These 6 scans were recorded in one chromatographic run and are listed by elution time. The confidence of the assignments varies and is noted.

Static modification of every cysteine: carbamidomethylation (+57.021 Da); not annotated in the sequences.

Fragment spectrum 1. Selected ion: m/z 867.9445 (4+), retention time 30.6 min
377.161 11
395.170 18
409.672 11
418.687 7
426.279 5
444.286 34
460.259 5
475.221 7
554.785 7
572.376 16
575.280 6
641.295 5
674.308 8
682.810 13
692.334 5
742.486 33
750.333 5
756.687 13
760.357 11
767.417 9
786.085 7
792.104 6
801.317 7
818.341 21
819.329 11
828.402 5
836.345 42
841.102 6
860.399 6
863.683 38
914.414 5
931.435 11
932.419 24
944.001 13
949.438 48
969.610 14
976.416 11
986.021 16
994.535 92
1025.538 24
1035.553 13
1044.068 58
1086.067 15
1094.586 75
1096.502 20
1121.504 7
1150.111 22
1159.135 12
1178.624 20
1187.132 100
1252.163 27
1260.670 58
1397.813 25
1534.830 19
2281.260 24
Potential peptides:
- QEHPESQIFGQTVTTNHHGELENLGIKPSLK - 90%
Identified fragments:
377.161  b3-H2O
395.170  b3
409.672  b7-H2O++
418.687  b7++
426.279  y4-H2O
444.286  y4
475.221  b8++
572.376  y5
641.295  b11++
682.810  b12-H2O++
742.486  y7
818.341  b7-H2O
819.329  b7-NH3
836.345  b7
863.683  precursor-NH3++++
931.435  b8-H2O
932.419  b8-NH3
944.001  y17++
949.438  b8
969.610  y9
986.021  y18-NH3++
994.535  y18++
1025.538  y28+++
1035.553  y19-NH3++
1044.068  y19++
1086.067  y20-NH3++
1094.586  y20++
1096.502  b9
1150.111  y21-NH3++
1178.624  y22-NH3++
1187.132  y22++
1252.163  y23-NH3++
1260.670  y23++
1397.813  y13
1534.830  y14

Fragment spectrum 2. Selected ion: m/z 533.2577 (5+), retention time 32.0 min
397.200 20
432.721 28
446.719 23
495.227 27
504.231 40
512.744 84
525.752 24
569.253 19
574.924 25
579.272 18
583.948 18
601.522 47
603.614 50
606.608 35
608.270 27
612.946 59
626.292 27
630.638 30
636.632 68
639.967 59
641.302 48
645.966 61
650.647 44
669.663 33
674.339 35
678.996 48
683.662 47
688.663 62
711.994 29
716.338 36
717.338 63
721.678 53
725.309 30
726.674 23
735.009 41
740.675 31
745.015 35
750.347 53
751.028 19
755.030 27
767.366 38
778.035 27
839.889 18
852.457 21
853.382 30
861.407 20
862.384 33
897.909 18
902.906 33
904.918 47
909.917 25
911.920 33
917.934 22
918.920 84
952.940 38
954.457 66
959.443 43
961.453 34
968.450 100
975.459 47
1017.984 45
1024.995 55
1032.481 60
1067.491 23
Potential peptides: no peptide assigned

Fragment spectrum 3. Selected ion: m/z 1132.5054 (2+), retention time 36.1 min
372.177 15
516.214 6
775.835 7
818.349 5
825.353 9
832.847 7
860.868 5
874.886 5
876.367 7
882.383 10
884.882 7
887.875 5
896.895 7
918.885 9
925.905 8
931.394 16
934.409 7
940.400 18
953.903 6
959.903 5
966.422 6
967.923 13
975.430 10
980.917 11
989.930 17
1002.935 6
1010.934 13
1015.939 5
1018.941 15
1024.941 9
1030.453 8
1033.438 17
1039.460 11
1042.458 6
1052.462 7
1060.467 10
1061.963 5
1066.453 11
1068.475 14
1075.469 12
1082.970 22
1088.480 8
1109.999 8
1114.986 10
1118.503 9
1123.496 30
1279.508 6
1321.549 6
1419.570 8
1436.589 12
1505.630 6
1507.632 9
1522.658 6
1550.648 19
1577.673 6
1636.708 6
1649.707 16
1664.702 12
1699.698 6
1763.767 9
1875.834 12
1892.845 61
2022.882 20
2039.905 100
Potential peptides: unidentified

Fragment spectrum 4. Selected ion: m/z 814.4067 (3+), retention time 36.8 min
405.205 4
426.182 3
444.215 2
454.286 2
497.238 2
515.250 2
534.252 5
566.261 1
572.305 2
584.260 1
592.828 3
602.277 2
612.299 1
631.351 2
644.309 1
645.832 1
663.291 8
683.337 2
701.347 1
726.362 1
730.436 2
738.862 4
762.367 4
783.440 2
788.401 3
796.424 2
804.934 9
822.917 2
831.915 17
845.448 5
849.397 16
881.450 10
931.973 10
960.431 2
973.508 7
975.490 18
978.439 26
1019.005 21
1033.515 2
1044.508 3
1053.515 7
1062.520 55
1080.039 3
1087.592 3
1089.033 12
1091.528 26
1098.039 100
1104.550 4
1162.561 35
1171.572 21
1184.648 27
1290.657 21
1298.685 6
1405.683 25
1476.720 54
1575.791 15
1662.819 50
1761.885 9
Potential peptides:
- VFASSSTVSVADKAIESVEETER - 99%
Identified fragments:
534.252  y4
645.832  y11++
663.291  y5
738.862  y13++
762.367  y6
788.401  y14++
822.917  y15-H2O++
831.915  y15++
849.397  y7
881.450  y16++
931.973  y17++
960.431  y8-H2O
975.490  y18++
978.439  y8
1019.005  b20++
1053.515  y20-H2O++
1062.520  y20++
1089.033  y21-H2O++
1091.528  y9
1098.039  y21++
1162.561  y10
1171.572  y22++
1290.657  y11
1405.683  y12
1476.720  y13
1575.791  y14
1662.819  y15
1761.885  y16

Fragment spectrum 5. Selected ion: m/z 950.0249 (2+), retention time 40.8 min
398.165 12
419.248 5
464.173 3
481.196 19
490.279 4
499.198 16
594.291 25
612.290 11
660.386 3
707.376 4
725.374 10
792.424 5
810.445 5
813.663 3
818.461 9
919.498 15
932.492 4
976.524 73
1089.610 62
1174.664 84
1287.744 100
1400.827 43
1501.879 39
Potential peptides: unknown

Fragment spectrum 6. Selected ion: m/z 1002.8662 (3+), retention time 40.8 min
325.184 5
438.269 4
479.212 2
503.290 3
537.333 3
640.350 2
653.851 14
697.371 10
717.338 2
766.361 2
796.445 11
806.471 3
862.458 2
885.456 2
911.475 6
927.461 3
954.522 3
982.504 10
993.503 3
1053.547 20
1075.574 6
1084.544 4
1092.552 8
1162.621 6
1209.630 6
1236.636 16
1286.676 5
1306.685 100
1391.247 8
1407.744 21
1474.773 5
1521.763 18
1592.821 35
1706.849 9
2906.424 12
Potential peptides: not identified

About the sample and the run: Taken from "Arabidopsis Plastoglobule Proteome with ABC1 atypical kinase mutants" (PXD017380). Material from Arabidopsis thaliana was analysed. Recorded for this sample: strain: Col-0; time: 2.5 weeks growth; medium: soil, 16 hour photoperiod. Proteins were cut into peptides with trypsin. Note that the instrument was Q Exactive.